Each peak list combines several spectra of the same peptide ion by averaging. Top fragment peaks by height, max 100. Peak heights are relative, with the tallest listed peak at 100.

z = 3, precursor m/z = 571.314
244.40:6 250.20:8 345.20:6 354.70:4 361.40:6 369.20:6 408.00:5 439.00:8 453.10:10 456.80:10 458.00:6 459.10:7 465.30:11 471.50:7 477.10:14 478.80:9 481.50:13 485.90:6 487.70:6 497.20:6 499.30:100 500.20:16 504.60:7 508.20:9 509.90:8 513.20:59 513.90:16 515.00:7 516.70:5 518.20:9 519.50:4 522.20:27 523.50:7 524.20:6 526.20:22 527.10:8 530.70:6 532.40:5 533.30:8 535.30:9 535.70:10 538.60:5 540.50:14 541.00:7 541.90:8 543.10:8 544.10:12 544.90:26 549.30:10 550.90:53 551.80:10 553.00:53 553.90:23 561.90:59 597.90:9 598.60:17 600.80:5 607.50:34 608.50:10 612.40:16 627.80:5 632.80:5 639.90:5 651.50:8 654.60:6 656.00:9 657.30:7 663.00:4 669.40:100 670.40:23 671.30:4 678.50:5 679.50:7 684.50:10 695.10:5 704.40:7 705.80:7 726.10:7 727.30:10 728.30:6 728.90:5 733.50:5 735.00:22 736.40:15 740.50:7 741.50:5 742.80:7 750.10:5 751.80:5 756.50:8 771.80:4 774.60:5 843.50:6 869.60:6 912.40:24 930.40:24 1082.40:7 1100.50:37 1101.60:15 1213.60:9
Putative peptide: LPVEAFADSLGLPGTPK
Confidence: secure, 99%
Mods: none
Chemical formula: C79H126N18O24
Calculated mass: 1710.9192 Da
Bonds covered: 9 of 16
From protein: ATP-dependent RNA helicase dbp4 (dbp4, Q9UTP9)
Protein positions: 463-479
Species: Schizosaccharomyces pombe
Order not shown by the fragments: L1-F6, A7-D8, P16-K17
Matched peaks:
499.30	y5
669.40	y7
513.20	b10-H2O²⁺
550.90	b11²⁺
1100.50	b11
607.50	b12²⁺
522.20	b10²⁺
930.40	b9
670.40	y7+i
735.00	b15²⁺
612.40	y6
500.20	y5+i
1101.60	b11+i
456.80	b9-H2O²⁺
684.50	b14²⁺
656.00	b13²⁺
1213.60	b12
250.20	y5²⁺
541.90	b11-H2O²⁺
657.30	b6
869.60	y9
843.50	b8
345.20	y3

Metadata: This sample is of Schizosaccharomyces pombe origin. The fragments were produced by CID. Fragment m/z values are accurate only to about 0.5.